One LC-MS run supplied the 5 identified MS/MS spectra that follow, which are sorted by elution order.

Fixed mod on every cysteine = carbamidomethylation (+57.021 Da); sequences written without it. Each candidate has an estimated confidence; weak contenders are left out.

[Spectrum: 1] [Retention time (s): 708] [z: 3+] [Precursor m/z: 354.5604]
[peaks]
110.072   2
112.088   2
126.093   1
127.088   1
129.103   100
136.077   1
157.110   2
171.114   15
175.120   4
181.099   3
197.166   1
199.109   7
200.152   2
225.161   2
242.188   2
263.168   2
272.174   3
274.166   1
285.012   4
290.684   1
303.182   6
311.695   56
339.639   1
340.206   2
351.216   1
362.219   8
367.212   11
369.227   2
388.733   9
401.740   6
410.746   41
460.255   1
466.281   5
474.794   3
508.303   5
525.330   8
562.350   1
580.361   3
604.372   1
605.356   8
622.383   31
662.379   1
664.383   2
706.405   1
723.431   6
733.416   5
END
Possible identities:
1. LKPTPPRPR [0.99]
Share of listed intensity explained: 60%
Bonds covered: 7 of 8
Interpreted peaks:
175.120: y(1)
272.174: y(2)
525.330: y(4)
263.168: y(4)(2+)
622.383: y(5)
311.695: y(5)(2+)
723.431: y(6)
362.219: y(6)(2+)
410.746: y(7)(2+)
274.166: y(7)(3+)
474.794: y(8)(2+)
242.188: b(2)
157.110: y(1)-H2O
508.303: y(4)-NH3
605.356: y(5)-NH3
303.182: y(5)-NH3(2+)
706.405: y(6)-NH3
401.740: y(7)-H2O(2+)
466.281: y(8)-NH3(2+)
225.161: b(2)-NH3
171.114: internal-PT-CO
181.099: internal-PT-H2O
199.109: internal-PT
351.216: internal-PPR
112.088: Imm-R-NH3

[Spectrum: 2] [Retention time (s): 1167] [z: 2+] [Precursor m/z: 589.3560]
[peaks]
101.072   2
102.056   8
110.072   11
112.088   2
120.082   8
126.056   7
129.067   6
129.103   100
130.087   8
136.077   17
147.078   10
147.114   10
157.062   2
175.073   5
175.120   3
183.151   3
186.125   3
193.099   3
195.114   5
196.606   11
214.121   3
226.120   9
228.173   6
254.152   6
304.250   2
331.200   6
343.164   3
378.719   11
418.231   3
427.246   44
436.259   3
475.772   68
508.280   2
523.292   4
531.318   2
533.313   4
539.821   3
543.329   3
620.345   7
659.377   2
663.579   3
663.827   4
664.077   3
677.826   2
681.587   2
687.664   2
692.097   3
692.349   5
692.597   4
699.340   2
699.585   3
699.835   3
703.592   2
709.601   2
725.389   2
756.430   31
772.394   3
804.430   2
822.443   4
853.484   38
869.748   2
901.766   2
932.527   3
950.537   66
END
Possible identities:
1. VKPPPQISPSK [0.99]
Share of listed intensity explained: 71%
Bonds covered: 9 of 10
Interpreted peaks:
147.114: y(1)
331.200: y(3)
418.231: y(4)
531.318: y(5)
659.377: y(6)
756.430: y(7)
378.719: y(7)(2+)
853.484: y(8)
427.246: y(8)(2+)
950.537: y(9)
475.772: y(9)(2+)
539.821: y(10)(2+)
228.173: b(2)
129.103: y(1)-H2O
130.087: y(1)-NH3
932.527: y(9)-H2O
195.114: internal-PP
226.120: internal-PQ
436.259: internal-PPQI
523.292: internal-PPQIS
533.313: internal-PPPQI
620.345: internal-PPPQIS
101.072: Imm-Q

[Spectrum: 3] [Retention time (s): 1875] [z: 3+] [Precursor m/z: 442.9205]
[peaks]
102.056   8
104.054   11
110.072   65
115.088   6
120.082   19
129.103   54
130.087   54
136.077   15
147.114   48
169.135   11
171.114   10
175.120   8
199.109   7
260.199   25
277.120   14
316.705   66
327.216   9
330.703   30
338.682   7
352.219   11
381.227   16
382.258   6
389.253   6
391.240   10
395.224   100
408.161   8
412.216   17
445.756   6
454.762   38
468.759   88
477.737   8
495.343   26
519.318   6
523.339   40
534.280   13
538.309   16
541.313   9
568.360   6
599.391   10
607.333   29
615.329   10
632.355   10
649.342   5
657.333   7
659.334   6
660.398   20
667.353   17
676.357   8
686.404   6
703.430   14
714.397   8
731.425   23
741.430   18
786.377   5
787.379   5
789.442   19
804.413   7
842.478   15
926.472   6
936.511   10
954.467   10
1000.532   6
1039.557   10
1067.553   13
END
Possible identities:
1. IGRPVHEFMLK [0.99]
Share of listed intensity explained: 66%
Bonds covered: 9 of 10
Interpreted peaks:
147.114: y(1)
260.199: y(2)
391.240: y(3)
538.309: y(4)
667.353: y(5)
804.413: y(6)
1000.532: y(8)
607.333: y(10)(2+)
171.114: b(2)
327.216: b(3)
523.339: b(5)
660.398: b(6)
330.703: b(6)(2+)
789.442: b(7)
395.224: b(7)(2+)
936.511: b(8)
468.759: b(8)(2+)
1067.553: b(9)
534.280: b(9)(2+)
129.103: y(1)-H2O
130.087: y(1)-NH3
649.342: y(5)-H2O
787.379: y(6)-NH3
495.343: a(5)
1039.557: a(9)
277.120: internal-EF
408.161: internal-EFM
102.056: Imm-E
104.054: Imm-M
110.072: Imm-H
120.082: Imm-F
Further peaks fit a co-eluting peptide: KRPSYVVPTSLSHGIK, charge 4, m/z 443.01; its peaks: b(3) 382.258, y(5) 541.313, b(5) 632.355, b(6) 731.425, y(7) 741.430, y(8) 842.478

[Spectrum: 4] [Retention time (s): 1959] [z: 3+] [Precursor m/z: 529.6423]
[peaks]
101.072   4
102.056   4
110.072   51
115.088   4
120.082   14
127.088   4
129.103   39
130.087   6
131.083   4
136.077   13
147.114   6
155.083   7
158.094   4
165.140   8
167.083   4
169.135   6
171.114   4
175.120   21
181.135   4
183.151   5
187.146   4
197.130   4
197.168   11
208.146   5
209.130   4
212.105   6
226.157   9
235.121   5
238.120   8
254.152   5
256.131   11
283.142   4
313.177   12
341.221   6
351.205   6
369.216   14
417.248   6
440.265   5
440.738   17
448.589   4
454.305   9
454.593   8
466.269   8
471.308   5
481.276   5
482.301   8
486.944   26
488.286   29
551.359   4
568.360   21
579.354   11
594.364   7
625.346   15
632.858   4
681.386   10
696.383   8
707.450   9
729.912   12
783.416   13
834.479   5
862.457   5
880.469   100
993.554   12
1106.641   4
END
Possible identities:
1. KPPGTLLPSAHAIER [0.99]
Share of listed intensity explained: 68%
Bonds covered: 12 of 14
Interpreted peaks:
175.120: y(1)
417.248: y(3)
209.130: y(3)(2+)
488.286: y(4)
625.346: y(5)
313.177: y(5)(2+)
696.383: y(6)
783.416: y(7)
880.469: y(8)
440.738: y(8)(2+)
993.554: y(9)
1106.641: y(10)
632.858: y(12)(2+)
681.386: y(13)(2+)
454.593: y(13)(3+)
729.912: y(14)(2+)
486.944: y(14)(3+)
226.157: b(2)
481.276: b(5)
594.364: b(6)
707.450: b(7)
158.094: y(1)-NH3
862.457: y(8)-H2O
208.146: b(2)-H2O
127.088: internal-PG-CO
155.083: internal-PG
238.120: internal-PGT-H2O
256.131: internal-PGT
369.216: internal-PGTL
466.269: internal-PPGTL
482.301: internal-PGTLL
579.354: internal-PPGTLL
102.056: Imm-E
110.072: Imm-H

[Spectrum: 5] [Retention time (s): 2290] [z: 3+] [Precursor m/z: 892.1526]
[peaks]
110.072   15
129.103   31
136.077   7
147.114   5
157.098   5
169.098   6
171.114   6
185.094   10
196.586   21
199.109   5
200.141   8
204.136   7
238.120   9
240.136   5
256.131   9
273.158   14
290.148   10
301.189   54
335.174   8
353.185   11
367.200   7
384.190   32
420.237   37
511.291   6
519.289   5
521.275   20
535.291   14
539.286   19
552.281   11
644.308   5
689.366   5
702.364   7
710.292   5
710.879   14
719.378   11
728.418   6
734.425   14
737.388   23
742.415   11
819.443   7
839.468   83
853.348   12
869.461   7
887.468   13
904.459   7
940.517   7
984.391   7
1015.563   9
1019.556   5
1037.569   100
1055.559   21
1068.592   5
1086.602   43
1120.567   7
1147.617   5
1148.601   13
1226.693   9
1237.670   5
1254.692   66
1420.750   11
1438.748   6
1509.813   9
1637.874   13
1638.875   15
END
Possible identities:
1. AKPPTAPAPPSAPAPSAQPTPPSASVPGK [0.99]
Share of listed intensity explained: 80%
Bonds covered: 13 of 28
Interpreted peaks:
147.114: y(1)
204.136: y(2)
301.189: y(3)
742.415: y(8)
839.468: y(9)
420.237: y(9)(2+)
940.517: y(10)
1037.569: y(11)
519.289: y(11)(2+)
1420.750: y(15)
710.879: y(15)(2+)
200.141: b(2)
734.425: b(8)
1015.563: b(11)
1086.602: b(12)
1254.692: b(14)
1509.813: b(17)
1637.874: b(18)
819.443: b(18)(2+)
129.103: y(1)-H2O
1019.556: y(11)-H2O
1147.617: y(12)-H2O
1148.601: y(12)-NH3
702.364: y(15)-NH3(2+)
737.388: y(16)-H2O(2+)
1068.592: b(12)-H2O
535.291: b(12)-NH3(2+)
1237.670: b(14)-NH3
1226.693: a(14)
157.098: internal-PS-CO
169.098: internal-AP
171.114: internal-PT-CO
185.094: internal-PS
199.109: internal-PT
238.120: internal-PSA-H2O
240.136: internal-APA
256.131: internal-PSA
353.185: internal-APPS
367.200: internal-PPTA
384.190: internal-PSAQ
521.275: internal-PAPPSA
539.286: internal-PPSASV
552.281: internal-PAPSAQ
1638.875: b(18) isotope

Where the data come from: The sample originates from Homo sapiens. Enzymatic digestion was performed using trypsin. Precursor fragmentation: HCD.